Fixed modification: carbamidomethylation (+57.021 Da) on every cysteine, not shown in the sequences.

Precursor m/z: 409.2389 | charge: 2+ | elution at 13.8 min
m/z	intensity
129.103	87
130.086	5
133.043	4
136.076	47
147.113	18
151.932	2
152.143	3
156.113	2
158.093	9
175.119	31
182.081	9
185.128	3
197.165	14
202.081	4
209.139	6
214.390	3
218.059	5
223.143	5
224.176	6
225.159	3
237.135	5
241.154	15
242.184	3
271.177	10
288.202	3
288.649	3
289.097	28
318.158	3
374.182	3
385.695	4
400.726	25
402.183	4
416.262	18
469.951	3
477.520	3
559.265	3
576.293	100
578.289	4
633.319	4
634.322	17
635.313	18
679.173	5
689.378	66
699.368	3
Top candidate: KLCGALR
ID confidence: almost certain
Modifications: only the fixed ones
Elemental formula: C34H64N12O9S
Theoretical neutral mass: 816.4640 Da
Mass error: -0.9 ppm
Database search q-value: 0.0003
Organism: Dictyostelium discoideum
Residues whose order the peaks leave open: G4-A5
Assigned peaks:
imm. C(cam)	133.043
y1-NH3	158.093
y1	175.119
int. AL	185.128
int. CG	218.059
b2-H2O	224.176
b2-NH3	225.159
b2	242.184
y2-NH3	271.177
y2	288.202
y5++	288.649
int. CGA	289.097
parent-NH3++	400.726
int. LCGA	402.183
y4	416.262
y5-NH3	559.265
y5	576.293
y6	689.378

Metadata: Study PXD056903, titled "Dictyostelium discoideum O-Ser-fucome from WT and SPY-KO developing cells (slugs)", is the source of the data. Sample origin: Dictyostelium discoideum. Sample details: strain: AX3; genotype: wild type; treatment: immunoprecipitation with anti-O-Ser-fucose antibody; extract: anti-FOS immunoprecipitate. Protein cleavage by trypsin. Instrument: Q Exactive Plus; fragmentation: HCD.